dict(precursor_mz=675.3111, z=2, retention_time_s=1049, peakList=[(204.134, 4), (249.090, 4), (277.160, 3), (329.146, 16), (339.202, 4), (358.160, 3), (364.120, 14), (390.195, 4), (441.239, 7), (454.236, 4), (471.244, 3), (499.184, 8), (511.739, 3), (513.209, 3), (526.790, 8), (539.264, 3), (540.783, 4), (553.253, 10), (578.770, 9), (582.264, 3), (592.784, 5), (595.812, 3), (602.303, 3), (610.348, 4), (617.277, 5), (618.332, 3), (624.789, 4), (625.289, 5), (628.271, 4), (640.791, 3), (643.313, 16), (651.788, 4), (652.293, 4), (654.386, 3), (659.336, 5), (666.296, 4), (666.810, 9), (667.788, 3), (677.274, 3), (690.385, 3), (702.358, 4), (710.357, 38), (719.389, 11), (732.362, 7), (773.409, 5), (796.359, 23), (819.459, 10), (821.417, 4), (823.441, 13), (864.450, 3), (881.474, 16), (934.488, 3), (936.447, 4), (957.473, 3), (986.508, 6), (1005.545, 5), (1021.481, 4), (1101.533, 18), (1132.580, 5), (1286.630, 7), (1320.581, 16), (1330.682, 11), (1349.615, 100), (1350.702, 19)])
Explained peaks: y(2) +YF (329.146); y(5) +RPQ (710.357); y(6) +I (823.441); y(7) +Y (986.508); y(8) +D (1101.533); y(9)^2 +M(+15.99) (624.789); b(2) +TM(+15.99) (249.090); b(3) +D (364.120); b(6) +YIR (796.359); b(8) +PQ (1021.481); b(9)^2 +Y (592.784); b(6)-CH4SO (732.362); b(8)-CH4SO (957.473); parent-CH4SO^2 (643.313); parent-H2O^2 (666.296); parent-NH3^2 (666.810); parent (1349.615); y(9)^2 isotope (625.289)
Proposed peptides:
* TM(+15.99)DYIRPQYF | 0.99
Elemental formula: C62H88N14O18S
Calculated monoisotopic mass: 1348.6122 Da
Intensity explained: 53%
Bonds covered: 8 of 9
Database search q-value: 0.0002
Organism: Akkermansia muciniphila
Precursor neutral mass: 1348.608 Da
Peptide ends: one end was not made by the enzyme
Residues whose order the peaks leave open: P7-Q8

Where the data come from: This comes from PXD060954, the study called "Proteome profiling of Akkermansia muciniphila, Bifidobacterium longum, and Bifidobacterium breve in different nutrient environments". The sample derives from Akkermansia muciniphila ATCC BAA-835. Conditions of this sample: strain: ATCC BAA-835; treatment: monoculture; medium: BHI base medium; material: cell pellet; time: 24 h. Proteins were digested with trypsin. Instrument of acquisition: timsTOF Pro.